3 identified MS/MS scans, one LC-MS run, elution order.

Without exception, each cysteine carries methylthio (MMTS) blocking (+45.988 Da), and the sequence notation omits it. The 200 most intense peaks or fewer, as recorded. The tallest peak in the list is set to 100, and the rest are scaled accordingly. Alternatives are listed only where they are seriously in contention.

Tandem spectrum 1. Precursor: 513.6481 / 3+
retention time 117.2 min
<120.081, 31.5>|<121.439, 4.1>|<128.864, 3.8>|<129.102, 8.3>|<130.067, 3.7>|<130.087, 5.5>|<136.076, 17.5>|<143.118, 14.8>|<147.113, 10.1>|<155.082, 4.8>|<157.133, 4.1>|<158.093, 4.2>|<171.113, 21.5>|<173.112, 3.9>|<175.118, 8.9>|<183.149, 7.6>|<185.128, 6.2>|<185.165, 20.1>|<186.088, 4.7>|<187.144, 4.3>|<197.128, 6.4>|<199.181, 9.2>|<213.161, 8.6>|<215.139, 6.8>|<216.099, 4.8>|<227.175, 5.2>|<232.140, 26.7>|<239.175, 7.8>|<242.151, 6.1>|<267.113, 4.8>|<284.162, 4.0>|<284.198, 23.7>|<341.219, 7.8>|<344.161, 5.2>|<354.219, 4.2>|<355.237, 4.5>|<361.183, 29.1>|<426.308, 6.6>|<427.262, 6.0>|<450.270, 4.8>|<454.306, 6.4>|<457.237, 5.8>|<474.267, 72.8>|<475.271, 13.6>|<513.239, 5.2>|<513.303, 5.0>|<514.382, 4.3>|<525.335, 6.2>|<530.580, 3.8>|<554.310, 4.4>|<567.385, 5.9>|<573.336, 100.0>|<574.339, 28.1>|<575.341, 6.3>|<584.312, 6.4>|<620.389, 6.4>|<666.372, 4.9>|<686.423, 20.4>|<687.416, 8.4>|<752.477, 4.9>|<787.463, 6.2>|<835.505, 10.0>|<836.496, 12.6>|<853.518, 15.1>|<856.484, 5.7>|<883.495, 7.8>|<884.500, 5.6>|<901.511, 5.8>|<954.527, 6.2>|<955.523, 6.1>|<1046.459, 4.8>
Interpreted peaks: 175.12 y1; 232.14 y2; 361.18 y3; 474.27 y4; 573.34 y5; 686.42 y6; 787.46 y7; 901.51 y8; 171.11 b2; 284.20 b3; 454.31 b5; 567.39 b6; 752.48 b8; 853.52 b9; 158.09 y1-NH3; 344.16 y3-NH3; 457.24 y4-NH3; 883.50 y8-H2O; 954.53 y9-H2O; 835.51 b9-H2O; 836.50 b9-NH3; 143.12 a2; 426.31 a5; 157.13 int. LA-CO; 185.13 int. LA; 185.17 int. LV-CO; 186.09 int. AN; 187.14 int. TL-CO; 197.13 int. TL-H2O; 199.18 int. LL-CO; 213.16 int. LV; 215.14 int. TL; 216.10 int. NT; 227.18 int. LL; 242.15 int. GLA; 341.22 int. GLLG; 355.24 int. LGLA; 475.27 y4 13C; 574.34 y5 13C; 575.34 y5 13C2; 884.50 y8-H2O 13C; 955.52 y9-H2O 13C
Sequence: LGLLGLANTLVIEGR
Confidence in the match: very high, 99%
Mods: none
Matched intensity: 75%
Cleavages seen: 12 of 14
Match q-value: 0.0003
Species: Rattus norvegicus
Order not fixed by the main ion series: L1-G2, L4-G5

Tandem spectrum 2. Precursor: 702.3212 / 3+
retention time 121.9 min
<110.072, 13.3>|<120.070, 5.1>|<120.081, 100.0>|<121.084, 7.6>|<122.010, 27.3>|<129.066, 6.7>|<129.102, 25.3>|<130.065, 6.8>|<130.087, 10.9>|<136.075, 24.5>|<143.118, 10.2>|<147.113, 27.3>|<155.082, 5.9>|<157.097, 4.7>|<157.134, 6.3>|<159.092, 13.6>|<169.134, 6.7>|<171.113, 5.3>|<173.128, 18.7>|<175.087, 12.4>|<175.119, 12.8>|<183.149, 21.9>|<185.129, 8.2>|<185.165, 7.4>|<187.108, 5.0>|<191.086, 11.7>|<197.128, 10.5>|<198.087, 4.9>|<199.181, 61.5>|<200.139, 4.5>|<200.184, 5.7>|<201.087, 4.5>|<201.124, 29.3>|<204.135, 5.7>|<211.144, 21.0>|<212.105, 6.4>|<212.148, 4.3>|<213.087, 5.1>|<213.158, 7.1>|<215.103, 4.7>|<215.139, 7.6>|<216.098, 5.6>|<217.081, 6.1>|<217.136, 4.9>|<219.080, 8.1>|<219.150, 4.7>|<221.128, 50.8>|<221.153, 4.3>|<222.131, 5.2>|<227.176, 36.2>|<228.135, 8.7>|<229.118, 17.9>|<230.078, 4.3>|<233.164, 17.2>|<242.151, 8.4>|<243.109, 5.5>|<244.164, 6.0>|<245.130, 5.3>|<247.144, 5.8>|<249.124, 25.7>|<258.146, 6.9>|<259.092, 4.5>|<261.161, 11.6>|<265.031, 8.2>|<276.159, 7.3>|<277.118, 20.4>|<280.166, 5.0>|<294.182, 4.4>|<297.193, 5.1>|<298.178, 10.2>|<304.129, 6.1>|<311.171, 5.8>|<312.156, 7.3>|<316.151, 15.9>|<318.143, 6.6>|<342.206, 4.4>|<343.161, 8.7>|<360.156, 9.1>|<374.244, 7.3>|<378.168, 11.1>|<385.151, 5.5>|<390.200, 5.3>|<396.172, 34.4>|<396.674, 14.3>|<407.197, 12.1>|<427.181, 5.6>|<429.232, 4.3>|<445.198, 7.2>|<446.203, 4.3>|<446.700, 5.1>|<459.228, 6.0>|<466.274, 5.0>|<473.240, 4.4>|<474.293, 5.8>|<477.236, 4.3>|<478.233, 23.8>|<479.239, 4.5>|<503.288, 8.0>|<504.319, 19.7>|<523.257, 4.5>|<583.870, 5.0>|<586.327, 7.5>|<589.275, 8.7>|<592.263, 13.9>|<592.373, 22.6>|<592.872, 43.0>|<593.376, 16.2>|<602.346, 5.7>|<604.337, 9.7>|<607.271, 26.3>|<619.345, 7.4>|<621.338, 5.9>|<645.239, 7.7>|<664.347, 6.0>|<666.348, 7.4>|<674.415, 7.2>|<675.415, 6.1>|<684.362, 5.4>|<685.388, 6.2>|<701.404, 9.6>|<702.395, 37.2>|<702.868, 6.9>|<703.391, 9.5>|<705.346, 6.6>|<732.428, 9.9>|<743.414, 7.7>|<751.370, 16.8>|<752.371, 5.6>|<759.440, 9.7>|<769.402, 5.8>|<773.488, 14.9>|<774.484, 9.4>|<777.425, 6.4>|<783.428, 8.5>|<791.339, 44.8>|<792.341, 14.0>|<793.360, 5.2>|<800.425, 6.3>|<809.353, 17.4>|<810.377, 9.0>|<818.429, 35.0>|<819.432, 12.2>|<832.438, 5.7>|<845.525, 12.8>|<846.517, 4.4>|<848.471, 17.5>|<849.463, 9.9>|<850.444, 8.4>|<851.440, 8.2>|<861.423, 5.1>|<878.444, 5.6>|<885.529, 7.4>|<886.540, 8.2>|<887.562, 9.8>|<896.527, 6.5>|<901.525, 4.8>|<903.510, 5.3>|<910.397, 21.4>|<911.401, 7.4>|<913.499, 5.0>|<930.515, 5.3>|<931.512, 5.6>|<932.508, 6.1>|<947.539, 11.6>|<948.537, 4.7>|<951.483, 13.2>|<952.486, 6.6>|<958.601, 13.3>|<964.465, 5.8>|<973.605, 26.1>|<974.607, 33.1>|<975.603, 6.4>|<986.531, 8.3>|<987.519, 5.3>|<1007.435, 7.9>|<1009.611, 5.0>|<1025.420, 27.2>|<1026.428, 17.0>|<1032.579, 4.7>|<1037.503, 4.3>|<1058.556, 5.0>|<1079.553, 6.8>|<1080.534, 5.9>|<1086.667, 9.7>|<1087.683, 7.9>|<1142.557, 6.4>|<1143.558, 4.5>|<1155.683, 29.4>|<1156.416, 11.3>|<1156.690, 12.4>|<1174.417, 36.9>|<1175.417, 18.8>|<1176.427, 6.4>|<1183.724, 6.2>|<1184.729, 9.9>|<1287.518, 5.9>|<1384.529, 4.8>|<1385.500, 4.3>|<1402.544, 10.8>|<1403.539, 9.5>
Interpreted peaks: 147.11 y1; 276.16 y2; 407.20 y3; 478.23 y4; 607.27 y5; 809.35 y6; 910.40 y7; 1025.42 y8; 1174.42 y9; 1287.52 y10; 1402.54 y11; 227.18 b2; 374.24 b3; 503.29 b4; 604.34 b5; 818.43 b7; 931.51 b8; 129.10 y1-H2O; 130.09 y1-NH3; 258.15 y2-H2O; 791.34 y6-H2O; 396.17 y6-H2O++; 446.70 y7-H2O++; 1156.42 y9-H2O; 1384.53 y11-H2O; 1385.50 y11-NH3; 586.33 b5-H2O; 685.39 b6-H2O; 800.43 b7-H2O; 913.50 b8-H2O; 199.18 a2; 316.15 int. TVD; 360.16 int. FET-H2O; 378.17 int. FET; 390.20 int. LFE; 429.23 int. TVDI; 477.24 int. FETV; 120.08 imm(F); 159.09 imm(W); 121.08 imm(F) 13C; 200.18 a2 13C; 396.67 y6-H2O++ 13C; 479.24 y4 13C; 792.34 y6-H2O 13C; 819.43 b7 13C; 911.40 y7 13C; 932.51 b8 13C; 1026.43 y8 13C; 1175.42 y9 13C; 1176.43 y9 13C2; 1403.54 y11 13C
Sequence: LLFETVDICDTW(ox)EAMEK
Confidence in the match: high, 90%
Mods: oxidation on W12
Matched intensity: 37%
Cleavages seen: 15 of 16
Species: Rattus norvegicus
Order not fixed by the main ion series: none

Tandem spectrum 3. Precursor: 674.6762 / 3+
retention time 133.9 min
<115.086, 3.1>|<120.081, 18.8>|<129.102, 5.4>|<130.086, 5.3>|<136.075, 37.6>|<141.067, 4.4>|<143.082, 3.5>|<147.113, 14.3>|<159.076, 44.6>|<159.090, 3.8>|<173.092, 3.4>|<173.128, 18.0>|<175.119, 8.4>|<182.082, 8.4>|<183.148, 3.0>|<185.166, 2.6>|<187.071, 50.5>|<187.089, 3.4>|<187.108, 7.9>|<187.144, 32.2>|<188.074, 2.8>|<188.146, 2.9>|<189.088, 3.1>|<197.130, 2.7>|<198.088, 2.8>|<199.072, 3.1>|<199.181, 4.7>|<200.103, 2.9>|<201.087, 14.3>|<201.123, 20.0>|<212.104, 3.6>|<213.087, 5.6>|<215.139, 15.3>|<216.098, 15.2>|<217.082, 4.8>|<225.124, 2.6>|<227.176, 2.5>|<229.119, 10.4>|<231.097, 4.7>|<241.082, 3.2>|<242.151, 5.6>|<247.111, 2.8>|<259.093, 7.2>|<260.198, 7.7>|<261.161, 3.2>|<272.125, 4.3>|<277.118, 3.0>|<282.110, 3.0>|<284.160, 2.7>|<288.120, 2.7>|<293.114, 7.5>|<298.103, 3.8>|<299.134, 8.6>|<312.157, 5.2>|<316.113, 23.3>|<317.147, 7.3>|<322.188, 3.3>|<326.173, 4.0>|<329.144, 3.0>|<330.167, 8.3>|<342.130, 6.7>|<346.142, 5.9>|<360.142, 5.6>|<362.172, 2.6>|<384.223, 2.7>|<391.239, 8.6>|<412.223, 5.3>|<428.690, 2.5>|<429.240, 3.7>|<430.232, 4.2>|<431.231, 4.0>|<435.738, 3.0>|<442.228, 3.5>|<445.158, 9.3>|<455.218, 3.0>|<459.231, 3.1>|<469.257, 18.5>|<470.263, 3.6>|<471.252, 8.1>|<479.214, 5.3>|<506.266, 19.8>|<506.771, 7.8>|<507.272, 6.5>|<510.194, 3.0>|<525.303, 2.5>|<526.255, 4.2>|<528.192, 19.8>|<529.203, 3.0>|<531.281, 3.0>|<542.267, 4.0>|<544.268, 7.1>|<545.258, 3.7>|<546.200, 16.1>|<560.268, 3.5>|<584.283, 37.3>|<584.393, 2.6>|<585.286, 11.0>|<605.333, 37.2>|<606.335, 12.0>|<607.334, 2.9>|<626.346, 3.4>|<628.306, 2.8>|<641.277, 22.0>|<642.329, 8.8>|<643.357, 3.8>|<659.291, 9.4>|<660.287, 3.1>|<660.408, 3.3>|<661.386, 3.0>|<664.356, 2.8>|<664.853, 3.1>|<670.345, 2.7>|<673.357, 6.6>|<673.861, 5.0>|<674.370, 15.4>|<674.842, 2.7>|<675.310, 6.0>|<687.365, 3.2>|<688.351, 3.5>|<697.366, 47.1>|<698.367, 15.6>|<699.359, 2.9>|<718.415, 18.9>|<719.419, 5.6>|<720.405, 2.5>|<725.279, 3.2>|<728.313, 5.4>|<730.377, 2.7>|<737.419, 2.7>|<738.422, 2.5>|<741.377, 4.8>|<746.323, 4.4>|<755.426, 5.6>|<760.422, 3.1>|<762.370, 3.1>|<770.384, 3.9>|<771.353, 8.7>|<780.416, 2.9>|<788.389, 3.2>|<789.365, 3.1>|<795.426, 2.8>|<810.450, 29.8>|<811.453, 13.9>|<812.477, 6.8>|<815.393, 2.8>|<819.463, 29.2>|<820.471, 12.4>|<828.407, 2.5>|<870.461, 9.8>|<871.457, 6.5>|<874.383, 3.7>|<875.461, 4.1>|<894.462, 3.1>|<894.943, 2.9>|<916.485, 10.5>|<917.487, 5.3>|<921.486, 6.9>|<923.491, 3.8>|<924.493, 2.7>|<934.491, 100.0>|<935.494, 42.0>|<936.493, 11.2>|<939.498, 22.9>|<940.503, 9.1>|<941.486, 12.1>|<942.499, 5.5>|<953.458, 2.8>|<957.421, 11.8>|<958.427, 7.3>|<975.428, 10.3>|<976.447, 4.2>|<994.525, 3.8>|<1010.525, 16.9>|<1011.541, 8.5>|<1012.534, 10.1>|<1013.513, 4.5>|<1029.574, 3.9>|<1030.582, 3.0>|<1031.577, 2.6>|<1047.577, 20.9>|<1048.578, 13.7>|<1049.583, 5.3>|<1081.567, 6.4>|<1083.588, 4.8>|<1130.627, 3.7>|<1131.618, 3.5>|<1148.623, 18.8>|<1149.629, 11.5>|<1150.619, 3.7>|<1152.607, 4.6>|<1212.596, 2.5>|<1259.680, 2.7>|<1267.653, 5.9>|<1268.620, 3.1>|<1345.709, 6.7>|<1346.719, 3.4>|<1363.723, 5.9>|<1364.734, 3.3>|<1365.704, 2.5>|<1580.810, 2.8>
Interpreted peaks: 147.11 y1; 260.20 y2; 391.24 y3; 506.27 y4; 605.33 y5; 718.42 y6; 819.46 y7; 934.49 y8; 1047.58 y9; 1148.62 y10; 1363.72 y12; 187.07 b2; 316.11 b3; 445.16 b4; 546.20 b5; 659.29 b6; 746.32 b7; 874.38 b8; 975.43 b9; 129.10 y1-H2O; 130.09 y1-NH3; 916.49 y8-H2O; 459.23 y8-NH3++; 1029.57 y9-H2O; 1130.63 y10-H2O; 1345.71 y12-H2O; 780.42 y14-H2O++; 298.10 b3-H2O; 528.19 b5-H2O; 641.28 b6-H2O; 728.31 b7-H2O; 957.42 b9-H2O; 159.08 a2; 288.12 a3; 173.09 int. AE-CO; 187.14 int. TI-CO; 189.09 int. DT-CO; 197.13 int. TI-H2O; 198.09 int. SQ-H2O; 199.07 int. DT-H2O; 201.09 int. AE; 213.09 int. ET-H2O; 215.14 int. TI; 216.10 int. SQ; 217.08 int. DT; 229.12 int. ID; 231.10 int. ET; 241.08 int. EE-H2O; 259.09 int. EE; 299.13 int. SQT-H2O; 312.16 int. TID-H2O; 317.15 int. SQT; 330.17 int. TID; 342.13 int. EET-H2O; 346.14 int. VDM; 360.14 int. EET; 430.23 int. TISQ; 188.15 int. TI-CO 13C; 507.27 y4 13C; 606.34 y5 13C; 607.33 y5 13C2; 719.42 y6 13C; 820.47 y7 13C; 917.49 y8-H2O 13C; 935.49 y8 13C; 936.49 y8 13C2; 958.43 b9-H2O 13C; 1030.58 y9-H2O 13C; 1031.58 y9-H2O 13C2; 1048.58 y9 13C; 1049.58 y9 13C2; 1149.63 y10 13C; 1346.72 y12-H2O 13C; 1364.73 y12 13C
Sequence: DAEETISQTIDTIVDMIK
Confidence in the match: high, 90%
Mods: none
Matched intensity: 53%
Cleavages seen: 16 of 17
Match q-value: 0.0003
Species: Rattus norvegicus
Order not fixed by the main ion series: D1-A2
Probable second peptide in the scan: TVIQAEIDAAAELIDFFR/3 at m/z 674.70, with 175.12 y1; 201.12 b2; 322.19 y2; 469.26 y3; 584.28 y4; 697.37 y5; 755.43 b7; 810.45 y6; 870.46 b8; 939.50 y7; 1010.53 y8; 1012.53 b10; 1081.57 y9; 1152.61 y10

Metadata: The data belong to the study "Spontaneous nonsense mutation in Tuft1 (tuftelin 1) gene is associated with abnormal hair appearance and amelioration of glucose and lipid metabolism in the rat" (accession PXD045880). The biological material was derived from Rattus norvegicus. The sample: strain: BXH6 recombinant inbred; material: liver; genotype: wild type. Digestion enzyme: trypsin. Note that the data were acquired on Orbitrap Exploris 480 with HCD fragmentation.